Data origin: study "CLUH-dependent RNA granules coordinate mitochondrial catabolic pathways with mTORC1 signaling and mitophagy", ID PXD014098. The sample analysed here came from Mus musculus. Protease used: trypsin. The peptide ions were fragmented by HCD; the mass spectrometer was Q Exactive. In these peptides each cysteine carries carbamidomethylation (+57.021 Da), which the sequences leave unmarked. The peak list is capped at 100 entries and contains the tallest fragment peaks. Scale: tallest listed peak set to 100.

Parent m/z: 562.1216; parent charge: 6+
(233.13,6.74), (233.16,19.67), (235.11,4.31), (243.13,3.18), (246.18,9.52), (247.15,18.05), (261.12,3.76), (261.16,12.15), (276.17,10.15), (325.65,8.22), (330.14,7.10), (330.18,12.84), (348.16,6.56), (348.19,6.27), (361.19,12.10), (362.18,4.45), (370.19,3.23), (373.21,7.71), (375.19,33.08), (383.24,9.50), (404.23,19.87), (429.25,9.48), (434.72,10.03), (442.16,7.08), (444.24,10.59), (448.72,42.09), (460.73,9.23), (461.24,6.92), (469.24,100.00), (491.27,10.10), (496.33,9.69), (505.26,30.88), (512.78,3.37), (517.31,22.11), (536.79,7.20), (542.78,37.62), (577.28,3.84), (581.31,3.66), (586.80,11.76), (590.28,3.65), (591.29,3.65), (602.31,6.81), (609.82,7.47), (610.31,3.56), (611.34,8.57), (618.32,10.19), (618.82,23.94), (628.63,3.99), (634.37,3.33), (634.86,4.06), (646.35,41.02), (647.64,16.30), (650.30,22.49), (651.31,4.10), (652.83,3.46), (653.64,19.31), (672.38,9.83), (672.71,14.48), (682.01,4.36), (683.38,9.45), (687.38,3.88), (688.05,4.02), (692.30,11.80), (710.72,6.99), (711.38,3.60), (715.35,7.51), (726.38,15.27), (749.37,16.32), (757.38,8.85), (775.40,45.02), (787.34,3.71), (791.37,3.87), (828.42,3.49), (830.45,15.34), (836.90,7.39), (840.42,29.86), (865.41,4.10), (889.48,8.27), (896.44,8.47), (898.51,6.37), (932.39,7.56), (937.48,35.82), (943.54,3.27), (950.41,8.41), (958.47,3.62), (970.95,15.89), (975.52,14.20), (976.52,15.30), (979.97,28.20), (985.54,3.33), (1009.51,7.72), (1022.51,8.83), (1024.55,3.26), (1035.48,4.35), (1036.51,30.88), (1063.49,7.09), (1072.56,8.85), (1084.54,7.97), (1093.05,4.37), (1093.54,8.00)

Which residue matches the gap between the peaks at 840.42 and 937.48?
Peak-to-peak difference 97.06; matches proline (P), residue mass 97.05.

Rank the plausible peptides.
#1 SGPRDHVFIYFTDHGATGILVFPNDDLHVK	near certain

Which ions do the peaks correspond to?
y2 (246.18), y3 (383.24), y4 (496.33), y6 (726.38), y7 (840.42), y8 (937.48), y8++ (469.24), y9 (1084.54), y9++ (542.78), y9+++ (362.18), b6 (650.30), b6++ (325.65), b7 (749.37), b7++ (375.19), b8 (896.44), b8++ (448.72), b9++ (505.26), b10++ (586.80), b14++ (836.90), b15++ (865.41), b15+++ (577.28), b18++ (979.97), b18+++ (653.64), b19++ (1036.51), b20++ (1093.05), y8-NH3++ (460.73), b18-H2O++ (970.95), internal VF (247.15), internal PNDD (442.16), internal PNDDLH (692.30), b20++ M+1 (1093.54)
Likely also present: IFSVPYSLEELQTR (3+), giving b2 (261.16), y2 (276.17), b3 (348.19), y3 (404.23), y4 (517.31), y5 (646.35), y6 (775.40), y8 (975.52)